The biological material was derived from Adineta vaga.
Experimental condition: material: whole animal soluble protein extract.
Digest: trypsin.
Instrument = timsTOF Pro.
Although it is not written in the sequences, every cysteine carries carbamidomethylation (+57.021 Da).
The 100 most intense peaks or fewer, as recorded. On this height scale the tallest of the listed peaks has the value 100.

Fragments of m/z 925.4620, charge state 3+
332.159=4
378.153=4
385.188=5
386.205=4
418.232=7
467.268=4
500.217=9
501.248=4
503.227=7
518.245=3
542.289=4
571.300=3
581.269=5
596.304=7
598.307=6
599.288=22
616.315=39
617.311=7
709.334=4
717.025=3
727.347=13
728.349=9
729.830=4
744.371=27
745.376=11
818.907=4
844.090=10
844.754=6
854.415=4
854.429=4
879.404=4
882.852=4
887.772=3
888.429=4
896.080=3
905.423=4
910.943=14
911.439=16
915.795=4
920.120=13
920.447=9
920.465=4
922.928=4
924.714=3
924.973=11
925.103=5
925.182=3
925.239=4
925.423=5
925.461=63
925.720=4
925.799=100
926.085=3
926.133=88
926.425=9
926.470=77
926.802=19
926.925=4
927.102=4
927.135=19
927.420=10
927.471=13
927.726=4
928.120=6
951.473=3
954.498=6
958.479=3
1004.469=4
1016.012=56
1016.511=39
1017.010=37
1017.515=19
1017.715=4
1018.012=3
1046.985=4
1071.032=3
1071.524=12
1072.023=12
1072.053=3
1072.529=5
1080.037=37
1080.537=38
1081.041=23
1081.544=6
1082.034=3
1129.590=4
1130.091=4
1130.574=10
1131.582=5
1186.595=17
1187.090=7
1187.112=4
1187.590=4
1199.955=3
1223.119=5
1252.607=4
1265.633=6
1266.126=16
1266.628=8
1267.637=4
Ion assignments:
m/z 418.23: y4
m/z 910.94: y16²⁺
m/z 1016.01: y18²⁺ +PI
m/z 1080.04: y19²⁺ +Q
m/z 1129.59: y20²⁺ +V
m/z 1186.60: y21²⁺ +N
m/z 1265.63: y23²⁺ +SA
m/z 844.09: y23³⁺
m/z 887.77: y24³⁺ +M
m/z 332.16: b3 +LMS
m/z 616.32: b6 +ANV
m/z 744.37: b7 +Q
m/z 954.50: b9 +PI
m/z 958.48: y17-H2O²⁺
m/z 1071.03: y19-H2O²⁺
m/z 1071.52: y19-NH3²⁺
m/z 385.19: b4-H2O
m/z 500.22: b5-NH3
m/z 598.31: b6-H2O
m/z 599.29: b6-NH3
m/z 727.35: b7-NH3
m/z 925.46: parent³⁺
m/z 728.35: b7-NH3 13C
m/z 745.38: b7 13C
m/z 911.44: y16²⁺ 13C
m/z 925.80: parent³⁺ 13C
m/z 926.13: parent³⁺ 13C2
m/z 926.47: parent³⁺ 13C3
m/z 1016.51: y18²⁺ 13C
m/z 1017.01: y18²⁺ 13C2
m/z 1017.52: y18²⁺ 13C3
m/z 1072.02: y19-NH3²⁺ 13C
m/z 1072.53: y19-NH3²⁺ 13C2
m/z 1080.54: y19²⁺ 13C
m/z 1081.04: y19²⁺ 13C2
m/z 1081.54: y19²⁺ 13C3
m/z 1130.09: y20²⁺ 13C
m/z 1187.09: y21²⁺ 13C
m/z 1187.59: y21²⁺ 13C2
m/z 1266.13: y23²⁺ 13C
m/z 1266.63: y23²⁺ 13C2
Best match: LMSANVQPIPIGLECFIDDKDVN(+0.98)GK (possible)
Observed mass: 2773.364 Da